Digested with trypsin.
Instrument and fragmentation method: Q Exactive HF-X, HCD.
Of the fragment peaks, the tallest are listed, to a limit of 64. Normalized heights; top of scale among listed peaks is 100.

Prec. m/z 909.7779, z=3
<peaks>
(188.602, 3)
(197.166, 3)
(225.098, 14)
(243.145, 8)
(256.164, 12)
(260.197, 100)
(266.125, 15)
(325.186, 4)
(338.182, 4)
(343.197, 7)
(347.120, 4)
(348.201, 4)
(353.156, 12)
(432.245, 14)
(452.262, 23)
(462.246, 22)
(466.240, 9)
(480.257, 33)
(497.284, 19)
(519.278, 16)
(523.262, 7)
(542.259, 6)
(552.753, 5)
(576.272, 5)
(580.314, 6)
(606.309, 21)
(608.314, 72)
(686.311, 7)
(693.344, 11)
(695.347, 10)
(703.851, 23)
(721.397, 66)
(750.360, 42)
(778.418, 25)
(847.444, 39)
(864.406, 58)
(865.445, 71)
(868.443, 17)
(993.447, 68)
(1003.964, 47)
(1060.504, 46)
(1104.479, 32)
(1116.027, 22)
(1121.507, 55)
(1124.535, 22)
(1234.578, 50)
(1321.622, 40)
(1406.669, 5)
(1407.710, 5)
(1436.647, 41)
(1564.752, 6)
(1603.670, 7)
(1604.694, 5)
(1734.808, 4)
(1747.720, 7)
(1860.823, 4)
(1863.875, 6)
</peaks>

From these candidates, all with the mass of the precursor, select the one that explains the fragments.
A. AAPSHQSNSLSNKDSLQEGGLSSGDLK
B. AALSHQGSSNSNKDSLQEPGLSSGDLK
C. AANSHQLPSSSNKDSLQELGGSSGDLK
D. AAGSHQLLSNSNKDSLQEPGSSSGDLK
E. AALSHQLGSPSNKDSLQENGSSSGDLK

Option: E; peptide: AALSHQLGSPSNKDSLQENGSSSGDLK.

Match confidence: 99%
Peak identities: 225.098 = SH internal; 243.145 = NK internal; 256.164 = b3+; 260.197 = y2+; 266.125 = HQ internal; 325.186 = b4-H2O+; 338.182 = LSH internal; 343.197 = b4+; 347.120 = SSGD internal; 353.156 = SHQ internal; 432.245 = y4+; 452.262 = a5+; 462.246 = b5-H2O+; 466.240 = LSHQ internal; 480.257 = b5+; 519.278 = y5+; 542.259 = PSNKD internal; 606.309 = y6+; 608.314 = b6+; 693.344 = y7+; 695.347 = b14-NH3++; 703.851 = b14++; 721.397 = b7+; 750.360 = y8+; 778.418 = b8+; 847.444 = b9-H2O+; 864.406 = y9+; 865.445 = b9+; 993.447 = y10+; 1003.964 = y20++; 1060.504 = y21++; 1104.479 = y11-NH3+; 1116.027 = y22-NH3++; 1121.507 = y11+; 1124.535 = y22++; 1234.578 = y12+; 1321.622 = y13+; 1436.647 = y14+; 1564.752 = y15+